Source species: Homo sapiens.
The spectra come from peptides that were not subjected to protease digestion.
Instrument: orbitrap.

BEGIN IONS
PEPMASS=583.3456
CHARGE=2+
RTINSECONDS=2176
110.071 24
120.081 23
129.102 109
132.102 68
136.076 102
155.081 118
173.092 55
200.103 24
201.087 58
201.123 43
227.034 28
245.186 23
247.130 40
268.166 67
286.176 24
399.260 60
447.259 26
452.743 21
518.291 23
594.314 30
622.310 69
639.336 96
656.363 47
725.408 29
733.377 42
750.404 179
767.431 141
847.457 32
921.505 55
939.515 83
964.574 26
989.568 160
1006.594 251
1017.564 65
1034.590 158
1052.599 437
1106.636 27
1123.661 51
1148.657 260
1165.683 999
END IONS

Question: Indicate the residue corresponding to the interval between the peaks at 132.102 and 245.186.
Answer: That is a gap of 113.084, so it matches leucine or isoleucine (L/I) (residue mass 113.084).

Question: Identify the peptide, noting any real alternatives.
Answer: RRYYKPGLL
Confidence in the match: 99%

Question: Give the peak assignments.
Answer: 132.10 [y1], 245.19 [y2], 399.26 [y4], 639.34 [b4], 767.43 [b5], 921.51 [b7], 1034.59 [b8], 622.31 [b4-NH3], 750.40 [b5-NH3], 847.46 [b6-NH3], 452.74 [b7-NH3++], 1017.56 [b8-NH3], 1006.59 [a8], 1165.68 [precursor], 268.17 [int PGL], 136.08 [immonium Y]

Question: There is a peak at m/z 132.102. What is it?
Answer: The peak at m/z 132.102 is y1: the last residue (L), charge 1+.

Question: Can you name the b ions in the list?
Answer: b4, b5, b7 and b8.